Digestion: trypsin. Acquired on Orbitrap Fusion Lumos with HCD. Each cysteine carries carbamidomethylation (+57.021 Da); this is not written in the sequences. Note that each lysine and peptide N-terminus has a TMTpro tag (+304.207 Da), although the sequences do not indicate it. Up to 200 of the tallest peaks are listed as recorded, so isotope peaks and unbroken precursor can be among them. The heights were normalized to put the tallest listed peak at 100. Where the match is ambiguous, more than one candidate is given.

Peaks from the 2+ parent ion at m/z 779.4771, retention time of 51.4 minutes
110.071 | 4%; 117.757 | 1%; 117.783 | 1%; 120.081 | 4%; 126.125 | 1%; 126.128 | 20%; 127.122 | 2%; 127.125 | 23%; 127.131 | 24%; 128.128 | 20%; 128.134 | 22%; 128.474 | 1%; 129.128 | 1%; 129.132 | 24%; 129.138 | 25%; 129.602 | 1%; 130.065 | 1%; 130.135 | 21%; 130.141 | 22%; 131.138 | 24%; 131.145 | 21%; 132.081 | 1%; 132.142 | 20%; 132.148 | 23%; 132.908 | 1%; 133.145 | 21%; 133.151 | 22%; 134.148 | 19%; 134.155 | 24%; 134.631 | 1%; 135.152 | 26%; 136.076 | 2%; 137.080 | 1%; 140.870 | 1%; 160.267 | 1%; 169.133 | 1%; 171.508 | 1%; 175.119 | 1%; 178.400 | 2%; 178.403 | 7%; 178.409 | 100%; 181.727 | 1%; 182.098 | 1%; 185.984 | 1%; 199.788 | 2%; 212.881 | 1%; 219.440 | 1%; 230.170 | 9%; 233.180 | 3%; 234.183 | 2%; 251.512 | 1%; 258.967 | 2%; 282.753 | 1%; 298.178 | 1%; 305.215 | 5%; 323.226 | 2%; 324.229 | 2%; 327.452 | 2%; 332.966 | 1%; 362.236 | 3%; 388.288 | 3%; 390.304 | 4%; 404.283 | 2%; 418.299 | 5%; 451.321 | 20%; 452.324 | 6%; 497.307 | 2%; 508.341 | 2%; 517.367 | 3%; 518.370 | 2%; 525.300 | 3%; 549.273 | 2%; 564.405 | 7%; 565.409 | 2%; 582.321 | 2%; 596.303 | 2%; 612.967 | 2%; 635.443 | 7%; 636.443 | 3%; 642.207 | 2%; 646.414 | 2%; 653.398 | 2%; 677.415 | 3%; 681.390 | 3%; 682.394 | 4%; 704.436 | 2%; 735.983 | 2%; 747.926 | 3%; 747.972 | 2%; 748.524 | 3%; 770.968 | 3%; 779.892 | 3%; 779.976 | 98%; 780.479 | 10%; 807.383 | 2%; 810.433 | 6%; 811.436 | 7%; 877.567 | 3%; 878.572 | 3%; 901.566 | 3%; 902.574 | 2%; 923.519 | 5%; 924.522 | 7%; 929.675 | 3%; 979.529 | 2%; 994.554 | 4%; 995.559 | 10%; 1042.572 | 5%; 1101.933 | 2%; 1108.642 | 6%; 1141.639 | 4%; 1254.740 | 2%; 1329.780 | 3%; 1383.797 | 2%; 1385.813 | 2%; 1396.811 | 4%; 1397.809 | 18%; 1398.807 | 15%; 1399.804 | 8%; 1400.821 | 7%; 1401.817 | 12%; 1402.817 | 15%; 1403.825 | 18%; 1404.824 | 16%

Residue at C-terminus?
K = lysine.

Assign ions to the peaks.
y1+ +K 451.321
y2+ +I 564.405
y3+ +A 635.443
y4+ +L 748.524
y5+ +E 877.567
b1+ +G 362.236
b2+ +Y 525.300
b3+ +G 582.321
b4+ +V 681.390
b5+ +E 810.433
b6+ +L 923.519
b7+ +A 994.554
a2+ 497.307
a4+ 653.398
precursor-NH3++ 770.968
Imm-Y 136.076
tag ion 305.215
reporter ion 126.125
reporter ion 126.128
reporter ion 127.122
reporter ion 127.125
reporter ion 127.131
reporter ion 128.128
reporter ion 128.134
reporter ion 129.128
reporter ion 129.132
reporter ion 129.138
reporter ion 130.135
reporter ion 130.141
reporter ion 131.138
reporter ion 131.145
reporter ion 132.142
reporter ion 132.148
reporter ion 133.145
reporter ion 133.151
reporter ion 134.148
reporter ion 134.155
reporter ion 135.152
y1+ M+1 452.324
y2+ M+1 565.409
y3+ M+1 636.443
y5+ M+1 878.572

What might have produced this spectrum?
GYGVELAIK
Conf.: confident

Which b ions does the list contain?
b1, b2, b3, b4, b5, b6 and b7.

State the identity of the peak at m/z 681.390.
The peak at m/z 681.390 belongs to b4+, i.e. the first 4 residues (GYGV), charge 1+.